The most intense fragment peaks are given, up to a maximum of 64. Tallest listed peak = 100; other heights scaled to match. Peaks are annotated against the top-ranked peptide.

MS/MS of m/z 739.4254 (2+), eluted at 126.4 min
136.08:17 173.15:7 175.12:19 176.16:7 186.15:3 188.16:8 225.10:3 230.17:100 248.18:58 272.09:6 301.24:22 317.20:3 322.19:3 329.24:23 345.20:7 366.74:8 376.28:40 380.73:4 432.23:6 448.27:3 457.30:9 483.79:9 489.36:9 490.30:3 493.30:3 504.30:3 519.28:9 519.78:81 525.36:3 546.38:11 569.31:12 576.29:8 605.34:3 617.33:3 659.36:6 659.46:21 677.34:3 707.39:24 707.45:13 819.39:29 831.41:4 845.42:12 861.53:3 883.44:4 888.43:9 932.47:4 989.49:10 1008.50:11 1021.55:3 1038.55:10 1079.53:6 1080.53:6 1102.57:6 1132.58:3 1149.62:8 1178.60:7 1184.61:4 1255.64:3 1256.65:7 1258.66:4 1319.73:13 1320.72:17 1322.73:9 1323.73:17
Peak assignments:
- cleaved tag, 230.17
- a1, 301.24
- b1, 329.24
- y1, 376.28
- b2, 457.30
- y2, 489.36
- y3, 546.38
- b3, 617.33
- y4, 659.46
- b5, 819.39
- y6, 861.53
- b6, 932.47
- b7, 989.49
- y7, 1021.55
- b8, 1102.57
- y8-NH3, 1132.58
- y8, 1149.62
Call: [+229.1629]-VQC[+57.0215]SDLGLK[+229.1629]
ID confidence: 99%
Lower-ranked matches: nothing close
Mods: a TMT 6/10/11-plex tag on the N-terminus, carbamidomethylation on C3 and a TMT 6/10/11-plex tag on K9
Error: -0.9 ppm
Bonds covered: 7 of 8
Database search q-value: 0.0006
Protein: Biglycan (BGN, P21810)
Location: 74-82
Organism: Homo sapiens
Specificity: one end was not made by the enzyme
Stretches of unproven order: S4-D5

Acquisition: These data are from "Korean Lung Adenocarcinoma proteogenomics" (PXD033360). Sample: Homo sapiens. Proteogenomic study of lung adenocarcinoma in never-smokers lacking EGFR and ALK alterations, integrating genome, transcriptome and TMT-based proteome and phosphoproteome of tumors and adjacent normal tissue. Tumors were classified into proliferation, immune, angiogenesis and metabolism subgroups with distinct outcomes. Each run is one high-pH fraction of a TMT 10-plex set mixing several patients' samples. Sample details: material: lung tissue; clinical group: never-smoker lung adenocarcinoma without EGFR or ALK alteration; extract: tryptic peptides, high-pH reversed-phase fraction, global proteome; fraction: 2. The protease used was trypsin. Fragmentation by HCD; spectra measured on Q Exactive.